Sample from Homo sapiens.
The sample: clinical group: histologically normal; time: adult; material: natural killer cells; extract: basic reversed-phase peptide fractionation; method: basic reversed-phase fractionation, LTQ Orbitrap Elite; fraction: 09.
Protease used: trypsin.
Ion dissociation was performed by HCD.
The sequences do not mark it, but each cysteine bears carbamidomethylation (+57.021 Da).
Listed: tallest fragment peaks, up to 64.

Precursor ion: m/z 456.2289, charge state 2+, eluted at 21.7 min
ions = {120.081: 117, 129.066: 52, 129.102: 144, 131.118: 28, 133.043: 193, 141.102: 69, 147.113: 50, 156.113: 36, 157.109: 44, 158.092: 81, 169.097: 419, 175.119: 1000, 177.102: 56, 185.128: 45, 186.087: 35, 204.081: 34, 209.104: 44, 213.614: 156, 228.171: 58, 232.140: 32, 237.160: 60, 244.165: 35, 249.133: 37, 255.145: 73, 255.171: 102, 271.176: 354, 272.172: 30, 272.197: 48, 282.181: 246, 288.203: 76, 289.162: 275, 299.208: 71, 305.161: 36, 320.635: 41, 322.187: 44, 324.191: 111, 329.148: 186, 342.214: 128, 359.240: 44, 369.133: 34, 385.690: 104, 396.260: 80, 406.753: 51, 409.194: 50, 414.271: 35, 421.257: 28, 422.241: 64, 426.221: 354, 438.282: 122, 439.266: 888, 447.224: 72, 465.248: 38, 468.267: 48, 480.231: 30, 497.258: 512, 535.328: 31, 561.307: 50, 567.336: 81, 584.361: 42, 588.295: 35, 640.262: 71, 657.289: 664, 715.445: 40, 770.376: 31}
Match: [Acetyl]-VLCAHGGR
Confidence: 99%
Alternative assignments: none
Precursor mass error: -1.2 ppm | Intensity explained: 51% | Bonds covered: 7 of 7 | Source protein: Zinc finger CCCH-type antiviral protein 1-like (ZC3HAV1L, Q96H79) | Species: Homo sapiens | Neutral mass: 910.443 Da
Ion assignments: {"133.043": "immonium C(cam)", "157.109": "y(1)-H2O", "158.092": "y(1)-NH3", "175.119": "y(1)", "209.104": "internal AH", "213.614": "y(4)^2", "232.140": "y(2)", "237.160": "b(2)-H2O", "249.133": "y(5)^2", "255.171": "b(2)", "289.162": "y(3)", "320.635": "y(6)-NH3^2", "329.148": "y(6)^2", "369.133": "internal CAH", "385.690": "y(7)^2", "409.194": "y(4)-NH3", "426.221": "y(4)", "447.224": "p-H2O^2", "480.231": "y(5)-NH3", "497.258": "y(5)", "640.262": "y(6)-NH3", "657.289": "y(6)", "770.376": "y(7)"}